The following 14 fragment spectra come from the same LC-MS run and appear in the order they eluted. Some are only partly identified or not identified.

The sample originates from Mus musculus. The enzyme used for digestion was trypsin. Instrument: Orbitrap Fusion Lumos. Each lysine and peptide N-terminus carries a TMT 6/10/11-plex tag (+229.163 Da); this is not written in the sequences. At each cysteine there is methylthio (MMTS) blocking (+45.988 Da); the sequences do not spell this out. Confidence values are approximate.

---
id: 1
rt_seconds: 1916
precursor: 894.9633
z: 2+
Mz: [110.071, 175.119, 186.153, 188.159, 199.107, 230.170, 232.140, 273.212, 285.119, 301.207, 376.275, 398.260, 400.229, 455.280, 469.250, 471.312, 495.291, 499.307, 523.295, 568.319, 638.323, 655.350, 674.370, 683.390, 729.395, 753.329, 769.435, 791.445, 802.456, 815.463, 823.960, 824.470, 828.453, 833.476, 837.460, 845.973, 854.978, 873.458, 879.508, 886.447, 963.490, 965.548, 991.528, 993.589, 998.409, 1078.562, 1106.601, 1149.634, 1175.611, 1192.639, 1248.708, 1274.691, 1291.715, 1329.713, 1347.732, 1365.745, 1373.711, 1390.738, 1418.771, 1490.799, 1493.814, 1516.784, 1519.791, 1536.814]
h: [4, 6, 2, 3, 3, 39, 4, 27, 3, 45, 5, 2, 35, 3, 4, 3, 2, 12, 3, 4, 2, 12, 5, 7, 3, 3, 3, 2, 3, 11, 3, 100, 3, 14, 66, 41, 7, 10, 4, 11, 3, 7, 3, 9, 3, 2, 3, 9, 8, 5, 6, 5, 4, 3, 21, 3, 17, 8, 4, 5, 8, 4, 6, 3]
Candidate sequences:
* APTPSPVRSVS(+79.97)PAGR with an M+1 precursor - 0.85
Cleavages seen: 9 of 14; Taxon: Mus musculus; Order not shown by the fragments: P4-S5, P6-V7, S9-S11, P12-A13
Annotated peaks:
175.119 y1
232.140 y2
400.229 y4
753.329 y7
301.207 b1
398.260 b2
499.307 b3
683.390 b5
879.508 b7
469.250 y5-H3PO4
568.319 y6-H3PO4
655.350 y7-H3PO4
273.212 a1
471.312 a3
230.170 intact tag

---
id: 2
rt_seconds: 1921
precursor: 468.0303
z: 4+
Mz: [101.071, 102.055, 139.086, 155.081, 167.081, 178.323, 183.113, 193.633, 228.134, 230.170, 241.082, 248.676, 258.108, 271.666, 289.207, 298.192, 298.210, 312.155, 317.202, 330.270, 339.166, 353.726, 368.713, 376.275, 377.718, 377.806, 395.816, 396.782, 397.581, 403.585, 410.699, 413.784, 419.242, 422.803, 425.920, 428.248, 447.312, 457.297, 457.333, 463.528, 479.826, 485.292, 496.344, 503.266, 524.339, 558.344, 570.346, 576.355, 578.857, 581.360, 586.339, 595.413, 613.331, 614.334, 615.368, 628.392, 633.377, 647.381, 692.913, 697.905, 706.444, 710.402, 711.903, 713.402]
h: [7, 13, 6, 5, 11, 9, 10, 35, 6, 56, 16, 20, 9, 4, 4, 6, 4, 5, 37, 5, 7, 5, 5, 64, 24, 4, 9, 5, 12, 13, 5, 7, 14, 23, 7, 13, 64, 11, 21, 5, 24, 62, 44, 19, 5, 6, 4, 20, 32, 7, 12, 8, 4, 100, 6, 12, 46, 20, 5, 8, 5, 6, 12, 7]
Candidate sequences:
* SPAEVKS(-18.01)PGEAK - 0.90
Cleavages seen: 9 of 11; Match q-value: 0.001; Taxon: Mus musculus; Order not shown by the fragments: P2-A3, K6-S7
Annotated peaks:
376.275 y1
447.312 y2
576.355 y3
633.377 y4
578.857 y7++
628.392 y8++
692.913 y9++
317.202 b1
485.292 b3
614.334 b4
713.402 b5
570.346 b7++
647.381 b9++
711.903 b10++
558.344 y3-H2O
615.368 y4-H2O
289.207 a1
457.297 a3
586.339 a4
463.528 precursor-H2O++++
139.086 int(S(-18.01)P-CO)
155.081 int(PG)
167.081 int(S(-18.01)P)
258.108 int(GEA)
457.333 int(VK)
524.339 int(KS(-18.01)P)
581.360 int(KS(-18.01)PG)
102.055 Imm-E
230.170 intact tag

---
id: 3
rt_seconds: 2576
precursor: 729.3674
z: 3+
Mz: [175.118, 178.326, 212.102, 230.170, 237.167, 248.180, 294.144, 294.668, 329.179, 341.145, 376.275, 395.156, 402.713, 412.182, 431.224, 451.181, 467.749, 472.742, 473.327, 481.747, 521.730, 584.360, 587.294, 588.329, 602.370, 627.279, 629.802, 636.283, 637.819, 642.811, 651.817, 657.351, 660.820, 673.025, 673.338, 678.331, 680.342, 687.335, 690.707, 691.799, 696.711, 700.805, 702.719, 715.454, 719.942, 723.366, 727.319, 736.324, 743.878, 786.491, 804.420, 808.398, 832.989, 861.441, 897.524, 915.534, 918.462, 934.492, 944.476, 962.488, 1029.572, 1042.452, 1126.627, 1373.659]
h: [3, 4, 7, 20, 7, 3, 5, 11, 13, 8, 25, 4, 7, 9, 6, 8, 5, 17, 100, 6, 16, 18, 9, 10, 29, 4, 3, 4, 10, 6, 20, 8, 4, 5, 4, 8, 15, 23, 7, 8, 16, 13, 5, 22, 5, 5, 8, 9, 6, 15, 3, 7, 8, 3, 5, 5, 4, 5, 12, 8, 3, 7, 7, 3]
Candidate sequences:
* RSDS(+79.97)FGTPNEAIEPK - 0.98
Cleavages seen: 9 of 14; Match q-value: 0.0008; Peptide ends: one end was not made by the enzyme; Order not shown by the fragments: R1-D3, S4-T7
Annotated peaks:
376.275 y1
473.327 y2
237.167 y2++
602.370 y3
715.454 y4
786.491 y5
915.534 y6
1029.572 y7
1126.627 y8
588.329 b3
294.668 b3++
636.283 b9++
700.805 b10++
736.324 b11++
584.360 y3-H2O
897.524 y6-H2O
657.351 b4-H3PO4
329.179 b4-H3PO4++
804.420 b5-H3PO4
402.713 b5-H3PO4++
861.441 b6-H3PO4
431.224 b6-H3PO4++
962.488 b7-H3PO4
1042.452 b7-H2O
481.747 b7-H3PO4++
521.730 b7-H2O++
587.294 b9-H3PO4++
627.279 b9-H2O++
651.817 b10-H3PO4++
691.799 b10-H2O++
1373.659 b11-H3PO4
687.335 b11-H3PO4++
727.319 b11-H2O++
743.878 b12-H3PO4++
808.398 b13-H3PO4++
696.711 precursor-H3PO4+++
723.366 precursor-H2O+++
212.102 int(PN)
341.145 int(PNE)
412.182 int(PNEA)
230.170 intact tag

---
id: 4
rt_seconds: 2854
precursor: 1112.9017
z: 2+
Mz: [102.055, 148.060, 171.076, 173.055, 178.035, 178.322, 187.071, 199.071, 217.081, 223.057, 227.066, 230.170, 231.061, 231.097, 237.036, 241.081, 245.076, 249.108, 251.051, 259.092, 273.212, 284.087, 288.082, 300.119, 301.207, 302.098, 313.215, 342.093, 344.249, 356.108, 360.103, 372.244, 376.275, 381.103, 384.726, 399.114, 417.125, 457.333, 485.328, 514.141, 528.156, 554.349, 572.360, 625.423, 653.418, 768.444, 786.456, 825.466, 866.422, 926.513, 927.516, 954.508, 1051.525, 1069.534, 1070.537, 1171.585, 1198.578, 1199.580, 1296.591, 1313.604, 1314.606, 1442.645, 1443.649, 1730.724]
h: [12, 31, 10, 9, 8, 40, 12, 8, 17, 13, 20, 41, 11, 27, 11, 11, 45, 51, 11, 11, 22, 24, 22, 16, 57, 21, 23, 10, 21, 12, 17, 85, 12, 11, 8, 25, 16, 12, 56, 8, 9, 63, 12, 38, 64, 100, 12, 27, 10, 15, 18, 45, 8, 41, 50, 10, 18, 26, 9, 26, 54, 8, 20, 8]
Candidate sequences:
* AALS(+79.97)VDGEDEDEGDDCTE - 0.90
Cleavages seen: 6 of 17; Taxon: Mus musculus; Peptide ends: one end was not made by the enzyme; Order not shown by the fragments: S4-D6, G7-C16
Annotated peaks:
148.060 y1
249.108 y2
301.207 b1
372.244 b2
485.328 b3
866.422 b6
231.097 y2-H2O
554.349 b4-H3PO4
653.418 b5-H3PO4
768.444 b6-H3PO4
825.466 b7-H3PO4
954.508 b8-H3PO4
1069.534 b9-H3PO4
1198.578 b10-H3PO4
1313.604 b11-H3PO4
1442.645 b12-H3PO4
273.212 a1
344.249 a2
457.333 a3
173.055 int(DG)
187.071 int(GE)
217.081 int(ED-CO)
223.057 int(CT-CO)
227.066 int(ED-H2O)
231.061 int(DD)
245.076 int(ED)
251.051 int(CT)
284.087 int(DGE-H2O)
288.082 int(GDD)
302.098 int(DGE)
342.093 int(DED-H2O)
360.103 int(DED)
417.125 int(DGED)
102.055 Imm-E
230.170 intact tag
1070.537 b9-H3PO4 isotope
1199.580 b10-H3PO4 isotope

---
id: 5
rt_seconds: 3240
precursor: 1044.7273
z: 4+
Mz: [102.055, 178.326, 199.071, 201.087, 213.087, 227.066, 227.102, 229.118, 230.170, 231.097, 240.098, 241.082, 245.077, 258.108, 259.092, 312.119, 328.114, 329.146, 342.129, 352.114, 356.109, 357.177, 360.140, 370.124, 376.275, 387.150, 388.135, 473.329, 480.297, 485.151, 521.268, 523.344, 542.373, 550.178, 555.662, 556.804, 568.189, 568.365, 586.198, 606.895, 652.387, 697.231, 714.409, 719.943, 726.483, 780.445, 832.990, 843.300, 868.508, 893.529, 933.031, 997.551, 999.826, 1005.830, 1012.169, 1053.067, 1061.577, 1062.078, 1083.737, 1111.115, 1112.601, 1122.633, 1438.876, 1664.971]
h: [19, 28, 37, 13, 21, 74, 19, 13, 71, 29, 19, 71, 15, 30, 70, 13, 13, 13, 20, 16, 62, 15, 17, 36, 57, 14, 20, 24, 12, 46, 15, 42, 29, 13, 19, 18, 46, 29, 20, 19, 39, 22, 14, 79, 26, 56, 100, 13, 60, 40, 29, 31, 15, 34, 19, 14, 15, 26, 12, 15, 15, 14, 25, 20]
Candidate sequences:
* M(+15.99)S(+79.97)DEETEQVEEEAQEEEEVQEEEKPRPK with an M+2 precursor - 0.45
* M(+15.99)SDEET(+79.97)EQVEEEAQEEEEVQEEEKPRPK with an M+2 precursor - 0.05
Same sequence; the site is what is uncertain.
Annotated peaks (best match):
376.275 y1
473.329 y2
726.483 y4
1083.737 y5
542.373 y5++
606.895 y6++
102.055 Imm-E
230.170 intact tag

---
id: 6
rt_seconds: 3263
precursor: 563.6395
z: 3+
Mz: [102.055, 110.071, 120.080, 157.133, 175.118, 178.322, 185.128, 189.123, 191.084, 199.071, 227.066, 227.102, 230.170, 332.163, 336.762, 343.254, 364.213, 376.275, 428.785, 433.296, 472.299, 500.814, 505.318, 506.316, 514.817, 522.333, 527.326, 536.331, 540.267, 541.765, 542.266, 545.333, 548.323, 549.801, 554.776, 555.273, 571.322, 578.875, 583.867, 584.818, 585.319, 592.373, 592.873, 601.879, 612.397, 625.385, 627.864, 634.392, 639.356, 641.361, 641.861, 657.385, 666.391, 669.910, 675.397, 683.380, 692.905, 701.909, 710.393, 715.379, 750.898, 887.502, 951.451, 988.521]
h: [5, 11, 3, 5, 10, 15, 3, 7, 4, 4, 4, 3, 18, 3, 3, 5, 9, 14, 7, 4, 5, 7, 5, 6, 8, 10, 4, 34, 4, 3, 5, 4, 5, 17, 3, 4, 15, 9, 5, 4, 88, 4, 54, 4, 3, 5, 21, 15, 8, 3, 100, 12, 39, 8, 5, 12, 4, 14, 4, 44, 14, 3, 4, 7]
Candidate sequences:
* KIS(+79.97)SSGALM(+15.99)ALG - 0.50
* KISS(+79.97)SGALM(+15.99)ALG - 0.45
Same sequence; the site is what is uncertain.
Taxon: Mus musculus
Annotated peaks (best match):
189.123 y2
549.801 b6++
585.319 b7++
641.861 b8++
715.379 b9++
750.898 b10++
428.785 b4-H3PO4++
472.299 b5-H3PO4++
500.814 b6-H3PO4++
536.331 b7-H3PO4++
592.873 b8-H3PO4++
666.391 b9-H3PO4++
701.909 b10-H3PO4++
157.133 int(AL-CO)
185.128 int(AL)
332.163 int(ALM(+15.99))
230.170 intact tag

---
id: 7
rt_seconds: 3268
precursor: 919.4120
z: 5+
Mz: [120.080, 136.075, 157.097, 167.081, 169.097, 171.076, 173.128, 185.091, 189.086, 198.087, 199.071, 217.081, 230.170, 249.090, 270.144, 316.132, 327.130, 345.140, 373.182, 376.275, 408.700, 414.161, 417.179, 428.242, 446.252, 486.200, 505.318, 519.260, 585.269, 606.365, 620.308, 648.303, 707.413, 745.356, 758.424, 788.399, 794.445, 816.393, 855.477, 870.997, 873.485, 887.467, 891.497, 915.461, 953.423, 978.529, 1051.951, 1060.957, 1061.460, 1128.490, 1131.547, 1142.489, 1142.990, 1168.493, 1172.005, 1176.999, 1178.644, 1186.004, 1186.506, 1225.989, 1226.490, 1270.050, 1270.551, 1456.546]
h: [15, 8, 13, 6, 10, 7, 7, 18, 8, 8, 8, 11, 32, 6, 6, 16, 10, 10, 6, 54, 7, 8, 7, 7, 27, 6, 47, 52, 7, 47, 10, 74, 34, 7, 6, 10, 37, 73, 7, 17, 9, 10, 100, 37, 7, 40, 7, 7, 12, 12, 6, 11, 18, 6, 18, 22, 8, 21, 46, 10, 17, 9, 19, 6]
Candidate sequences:
* SSN(+0.98)EPAVFS(+79.97)EDDEERESYSPAM(+15.99)TSVSEQSLSPSTTEK - 0.90
Cleavages seen: 13 of 36; Taxon: Mus musculus; Order not shown by the fragments: S1-N3, F8-Q28, S29-L30
Annotated peaks:
376.275 y1
505.318 y2
606.365 y3
707.413 y4
794.445 y5
891.497 y6
446.252 y6++
978.529 y7
1178.644 y9
519.260 b3
648.303 b4
745.356 b5
816.393 b6
915.461 b7
873.485 y6-H2O
1131.547 b9-H3PO4
1060.957 b17-H3PO4++
1142.489 b18-H3PO4++
1186.004 b19-H3PO4++
1225.989 b19-H2O++
1226.490 b19-NH3++
1270.050 b21-H3PO4++
620.308 a4
788.399 a6
887.467 a7
157.097 int(SP-CO)
167.081 int(SP-H2O)
169.097 int(PA)
171.076 int(TS-H2O)
185.091 int(SP)
189.086 int(TS)
199.071 int(ES-H2O)
217.081 int(ES)
249.090 int(M(+15.99)T)
316.132 int(PAM(+15.99))
327.130 int(SEQ-H2O)
345.140 int(SEQ)
373.182 int(RES)
417.179 int(PAM(+15.99)T)
120.080 Imm-F
136.075 Imm-Y
230.170 intact tag
1061.460 b17-H3PO4++ isotope
1142.990 b18-H3PO4++ isotope
1186.506 b19-H3PO4++ isotope
1270.551 b21-H3PO4++ isotope

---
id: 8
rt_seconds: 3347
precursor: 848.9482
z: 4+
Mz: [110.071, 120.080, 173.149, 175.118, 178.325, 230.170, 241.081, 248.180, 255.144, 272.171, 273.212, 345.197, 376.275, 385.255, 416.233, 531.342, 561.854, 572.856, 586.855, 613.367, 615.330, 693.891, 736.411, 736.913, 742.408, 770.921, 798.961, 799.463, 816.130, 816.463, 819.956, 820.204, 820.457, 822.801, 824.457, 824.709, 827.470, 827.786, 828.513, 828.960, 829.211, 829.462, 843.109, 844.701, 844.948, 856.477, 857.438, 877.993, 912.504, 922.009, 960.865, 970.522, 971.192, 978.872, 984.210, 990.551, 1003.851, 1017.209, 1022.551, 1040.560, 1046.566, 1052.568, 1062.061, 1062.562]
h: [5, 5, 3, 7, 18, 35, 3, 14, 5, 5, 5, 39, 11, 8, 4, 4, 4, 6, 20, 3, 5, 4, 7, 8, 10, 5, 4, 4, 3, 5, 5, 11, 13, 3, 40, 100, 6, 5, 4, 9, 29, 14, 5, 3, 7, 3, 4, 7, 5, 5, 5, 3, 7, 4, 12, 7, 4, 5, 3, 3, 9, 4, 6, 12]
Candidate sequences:
* N(+0.98)AAGAIS(+79.97)KPSDSTGPITAKDEVELPR - 0.90
Cleavages seen: 13 of 25; Taxon: Mus musculus; Order not shown by the fragments: A3-A5, I6-S12, P15-I16, T17-K19, V22-E23
Annotated peaks:
175.118 y1
272.171 y2
385.255 y3
613.367 y5
742.408 y6
857.438 y7
693.891 y10++
798.961 y12++
827.470 y13++
877.993 y14++
345.197 b1
416.233 b2
615.330 b5
255.144 y2-NH3
912.504 y15-H2O++
1062.061 y18-H2O++
1062.562 y18-NH3++
770.921 b12-H3PO4++
824.457 precursor-H3PO4++++
844.701 precursor-NH3++++
230.170 intact tag
799.463 y12++ isotope
824.709 precursor-H3PO4++++ isotope
844.948 precursor-NH3++++ isotope

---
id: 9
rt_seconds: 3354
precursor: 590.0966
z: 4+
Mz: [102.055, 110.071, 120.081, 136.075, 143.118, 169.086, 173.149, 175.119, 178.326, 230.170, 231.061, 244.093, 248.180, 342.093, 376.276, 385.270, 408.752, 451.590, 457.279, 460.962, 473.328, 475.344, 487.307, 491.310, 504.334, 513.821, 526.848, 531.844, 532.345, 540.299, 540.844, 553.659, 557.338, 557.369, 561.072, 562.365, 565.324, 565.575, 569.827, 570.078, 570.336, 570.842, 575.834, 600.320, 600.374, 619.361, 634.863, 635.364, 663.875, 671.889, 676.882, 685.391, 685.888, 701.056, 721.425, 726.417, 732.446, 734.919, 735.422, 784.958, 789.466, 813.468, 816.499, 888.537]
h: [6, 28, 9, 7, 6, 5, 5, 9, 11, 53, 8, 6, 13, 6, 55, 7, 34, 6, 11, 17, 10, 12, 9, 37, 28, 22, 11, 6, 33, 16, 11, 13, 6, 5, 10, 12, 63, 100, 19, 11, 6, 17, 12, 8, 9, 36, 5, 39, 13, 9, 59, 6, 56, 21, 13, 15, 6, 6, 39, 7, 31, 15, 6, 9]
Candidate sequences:
* NKDPLNETVVGLDQK - 0.75
Annotated peaks:
376.276 y1
504.334 y2
619.361 y3
732.446 y4
789.466 y5
888.537 y6
816.499 b3
408.752 b3++
457.279 b4++
513.821 b5++
570.842 b6++
635.364 b7++
685.888 b8++
735.422 b9++
784.958 b10++
813.468 b11++
487.307 y2-NH3
676.882 b8-H2O++
726.417 b9-H2O++
244.093 int(NE)
102.055 Imm-E
230.170 intact tag

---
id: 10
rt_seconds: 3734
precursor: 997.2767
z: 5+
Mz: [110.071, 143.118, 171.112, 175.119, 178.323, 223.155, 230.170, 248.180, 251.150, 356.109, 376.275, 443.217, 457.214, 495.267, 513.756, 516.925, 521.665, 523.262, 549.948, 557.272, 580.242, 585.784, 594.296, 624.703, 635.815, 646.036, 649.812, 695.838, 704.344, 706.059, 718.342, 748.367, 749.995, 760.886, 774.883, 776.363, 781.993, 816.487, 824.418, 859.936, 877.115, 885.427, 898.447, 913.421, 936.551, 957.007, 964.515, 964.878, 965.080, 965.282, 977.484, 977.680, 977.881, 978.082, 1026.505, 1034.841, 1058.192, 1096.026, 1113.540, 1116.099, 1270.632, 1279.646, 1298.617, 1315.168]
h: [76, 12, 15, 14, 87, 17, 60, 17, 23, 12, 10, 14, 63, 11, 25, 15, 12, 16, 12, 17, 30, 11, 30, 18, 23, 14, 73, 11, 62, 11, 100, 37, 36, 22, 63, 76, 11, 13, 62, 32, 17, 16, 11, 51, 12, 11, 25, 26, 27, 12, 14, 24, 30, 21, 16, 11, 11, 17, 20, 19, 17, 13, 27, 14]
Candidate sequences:
* CGSGPVHISGQHLVAVEEDAES(+79.97)EDEDEEDVKLLGM(+15.99)SGKR with an M+1 precursor - 0.70
* CGSGPVHISGQHLVAVEEDAESEDEDEEDVKLLGM(+15.99)S(+79.97)GKR with an M+1 precursor - 0.20
Same sequence; the site is what is uncertain.
Taxon: Mus musculus
Annotated peaks (best match):
175.119 y1
781.993 y10++
521.665 y10+++
646.036 y13+++
580.242 b4
776.363 b6
913.421 b7
457.214 b7++
1026.505 b8
513.756 b8++
1113.540 b9
557.272 b9++
585.784 b10++
1298.617 b11
649.812 b11++
718.342 b12++
774.883 b13++
516.925 b13+++
824.418 b14++
549.948 b14+++
859.936 b15++
1096.026 b19++
816.487 y6-CH4SO
749.995 y10-CH4SO++
748.367 a6
885.427 a7
977.484 precursor-H3PO4^5
143.118 int(VA-CO)
171.112 int(VA)
223.155 int(HI-CO)
251.150 int(HI)
110.071 Imm-H
230.170 intact tag
977.680 precursor-H3PO4^5 isotope
977.881 precursor-H3PO4^5 2nd isotope
978.082 precursor-H3PO4^5 3rd isotope

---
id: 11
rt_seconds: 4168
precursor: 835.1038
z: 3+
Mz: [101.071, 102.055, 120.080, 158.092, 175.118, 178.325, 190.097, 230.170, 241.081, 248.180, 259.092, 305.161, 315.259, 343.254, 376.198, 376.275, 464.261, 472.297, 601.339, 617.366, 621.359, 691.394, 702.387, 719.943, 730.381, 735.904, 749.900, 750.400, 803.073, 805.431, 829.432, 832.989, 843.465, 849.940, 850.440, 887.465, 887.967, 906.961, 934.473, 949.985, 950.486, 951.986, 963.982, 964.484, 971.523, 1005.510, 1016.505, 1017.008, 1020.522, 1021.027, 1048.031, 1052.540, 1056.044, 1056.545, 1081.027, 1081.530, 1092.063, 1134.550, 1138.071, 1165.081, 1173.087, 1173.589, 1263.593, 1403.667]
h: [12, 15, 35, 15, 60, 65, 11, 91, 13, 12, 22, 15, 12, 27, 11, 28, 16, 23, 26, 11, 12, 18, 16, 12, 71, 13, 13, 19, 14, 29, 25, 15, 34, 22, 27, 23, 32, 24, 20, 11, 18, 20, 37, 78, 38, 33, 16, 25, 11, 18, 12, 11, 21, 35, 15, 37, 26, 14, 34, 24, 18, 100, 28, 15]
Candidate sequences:
* LQ(+0.98)EEIQLREEAENNLAAFR - 0.99
Cleavages seen: 16 of 18; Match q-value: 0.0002; Taxon: Mus musculus; Order not shown by the fragments: L7-R8, A17-F18
Annotated peaks:
175.118 y1
464.261 y4
691.394 y6
805.431 y7
934.473 y8
1005.510 y9
1134.550 y10
1263.593 y11
887.465 y15++
951.986 y16++
1016.505 y17++
1081.027 y18++
343.254 b1
472.297 b2
601.339 b3
730.381 b4
843.465 b5
971.523 b6
749.900 b10++
849.940 b12++
906.961 b13++
963.982 b14++
1020.522 b15++
1056.044 b16++
158.092 y1-NH3
305.161 y2-NH3
376.198 y3-NH3
315.259 a1
702.387 a4
829.432 precursor-NH3+++
241.081 int(Q(+0.98)E-H2O)
259.092 int(Q(+0.98)E)
101.071 Imm-Q
102.055 Imm-E
120.080 Imm-F
230.170 intact tag
750.400 b10++ isotope
850.440 b12++ isotope
887.967 y15++ isotope
964.484 b14++ isotope
1017.008 y17++ isotope
1021.027 b15++ isotope
1056.545 b16++ isotope
1081.530 y18++ isotope

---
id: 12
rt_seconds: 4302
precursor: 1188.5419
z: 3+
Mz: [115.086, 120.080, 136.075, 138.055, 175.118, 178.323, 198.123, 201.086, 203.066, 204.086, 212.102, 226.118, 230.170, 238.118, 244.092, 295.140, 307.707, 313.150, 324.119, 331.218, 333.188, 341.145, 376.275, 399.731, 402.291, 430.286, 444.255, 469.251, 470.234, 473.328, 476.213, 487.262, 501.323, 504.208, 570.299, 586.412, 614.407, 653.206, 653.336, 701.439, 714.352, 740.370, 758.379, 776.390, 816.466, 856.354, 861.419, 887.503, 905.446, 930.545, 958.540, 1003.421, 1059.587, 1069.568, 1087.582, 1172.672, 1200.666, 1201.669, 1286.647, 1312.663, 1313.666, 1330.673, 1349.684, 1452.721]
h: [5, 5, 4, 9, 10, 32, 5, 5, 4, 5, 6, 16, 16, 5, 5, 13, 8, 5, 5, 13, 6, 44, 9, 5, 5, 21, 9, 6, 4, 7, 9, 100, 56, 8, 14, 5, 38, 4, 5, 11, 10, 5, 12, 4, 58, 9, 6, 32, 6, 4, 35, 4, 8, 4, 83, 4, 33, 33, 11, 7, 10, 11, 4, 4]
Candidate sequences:
* TVAISDAAQ(+0.98)LPQDY(+79.97)CTTPGGTLFS(+79.97)TTPGGTR with an M+1 precursor - 0.85
Cleavages seen: 15 of 30; Taxon: Mus musculus; Order not shown by the fragments: P11-L22, S24-T26, P27-G28, G29-T30
Annotated peaks:
175.118 y1
333.188 y3
487.262 y5
856.354 y8
1003.421 y9
331.218 b1
430.286 b2
501.323 b3
614.407 b4
701.439 b5
816.466 b6
887.503 b7
958.540 b8
1087.582 b9
1200.666 b10
469.251 y5-H2O
470.234 y5-NH3
570.299 y6-H2O
758.379 y8-H3PO4
905.446 y9-H3PO4
1330.673 y14-H3PO4
1069.568 b9-H2O
402.291 a2
473.328 a3
586.412 a4
930.545 a8
1059.587 a9
1172.672 a10
198.123 int(PQ-CO)
201.086 int(AQ(+0.98))
203.066 int(SD)
212.102 int(PGG)
226.118 int(PQ)
244.092 int(QD)
313.150 int(TPGG)
341.145 int(PQD)
120.080 Imm-F
136.075 Imm-Y
230.170 intact tag
1201.669 b10 isotope

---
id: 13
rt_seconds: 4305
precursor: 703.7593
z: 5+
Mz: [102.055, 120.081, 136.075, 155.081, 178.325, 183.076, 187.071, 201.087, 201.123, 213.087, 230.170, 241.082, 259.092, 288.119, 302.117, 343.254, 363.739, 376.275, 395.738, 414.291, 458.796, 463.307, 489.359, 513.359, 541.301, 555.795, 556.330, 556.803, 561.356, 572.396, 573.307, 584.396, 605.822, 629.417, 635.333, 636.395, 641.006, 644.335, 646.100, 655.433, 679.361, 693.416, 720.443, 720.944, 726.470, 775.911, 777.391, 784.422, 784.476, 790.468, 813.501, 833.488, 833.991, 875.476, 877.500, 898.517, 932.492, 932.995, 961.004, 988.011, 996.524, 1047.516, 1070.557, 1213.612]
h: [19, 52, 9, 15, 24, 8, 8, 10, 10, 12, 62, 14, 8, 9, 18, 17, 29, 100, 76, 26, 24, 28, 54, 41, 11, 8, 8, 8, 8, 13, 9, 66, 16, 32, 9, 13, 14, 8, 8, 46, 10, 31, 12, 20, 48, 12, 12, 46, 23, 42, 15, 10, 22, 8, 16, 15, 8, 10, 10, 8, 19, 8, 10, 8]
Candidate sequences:
* IAVAAQ(+0.98)NCY(+79.97)KVTNGAFTGEISPGM(+15.99)IK with an M+1 precursor - 0.80
* IAVAAQN(+0.98)CY(+79.97)KVTNGAFTGEISPGM(+15.99)IK with an M+1 precursor - 0.10
Taxon: Mus musculus
Annotated peaks (best match):
376.275 y1
489.359 y2
636.395 y3
693.416 y4
790.468 y5
395.738 y5++
877.500 y6
343.254 b1
414.291 b2
513.359 b3
584.396 b4
655.433 b5
784.476 b6
898.517 b7
1047.516 b8
572.396 y3-CH4SO
629.417 y4-CH4SO
726.470 y5-CH4SO
363.739 y5-CH4SO++
813.501 y6-CH4SO
155.081 int(PG)
187.071 int(GE)
201.087 int(AQ(+0.98))
201.123 int(VT)
288.119 int(TGE)
302.117 int(PGM(+15.99))
102.055 Imm-E
120.081 Imm-F
136.075 Imm-Y
230.170 intact tag

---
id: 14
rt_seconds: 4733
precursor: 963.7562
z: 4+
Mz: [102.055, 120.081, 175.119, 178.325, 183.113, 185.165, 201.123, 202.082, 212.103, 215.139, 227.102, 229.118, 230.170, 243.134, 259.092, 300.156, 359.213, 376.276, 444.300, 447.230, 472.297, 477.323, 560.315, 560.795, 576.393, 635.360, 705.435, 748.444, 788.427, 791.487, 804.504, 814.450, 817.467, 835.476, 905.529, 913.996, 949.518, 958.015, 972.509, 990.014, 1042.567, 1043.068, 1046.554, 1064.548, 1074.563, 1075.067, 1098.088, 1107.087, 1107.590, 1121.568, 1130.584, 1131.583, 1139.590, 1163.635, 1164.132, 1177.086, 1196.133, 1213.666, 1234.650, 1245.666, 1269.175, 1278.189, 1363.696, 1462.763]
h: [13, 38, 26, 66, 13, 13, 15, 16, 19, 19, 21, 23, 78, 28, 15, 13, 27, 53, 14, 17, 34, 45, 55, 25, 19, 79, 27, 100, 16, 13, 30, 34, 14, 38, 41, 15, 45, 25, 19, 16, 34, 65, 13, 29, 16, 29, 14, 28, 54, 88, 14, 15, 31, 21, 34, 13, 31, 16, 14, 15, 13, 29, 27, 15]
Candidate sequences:
* ELYLSNN(+0.98)GIEVIEGLENNNKLTM(+15.99)LDIASNR - 0.98
Cleavages seen: 16 of 29; Taxon: Mus musculus; Order not shown by the fragments: I12-E13, G14-M23, L24-D25, A27-N29
Annotated peaks:
175.119 y1
447.230 y4
560.315 y5
788.427 y7
1074.563 y17++
359.213 b1
472.297 b2
635.360 b3
748.444 b4
835.476 b5
949.518 b6
1064.548 b7
1121.568 b8
1234.650 b9
1363.696 b10
1462.763 b11
972.509 y9-CH4SO
1131.583 y10-H2O
1042.567 y17-CH4SO++
1130.584 y18-NH3++
817.467 b5-H2O
444.300 a2
300.156 int(GIE)
102.055 Imm-E
230.170 intact tag
1043.068 y17-CH4SO++ isotope
1075.067 y17++ isotope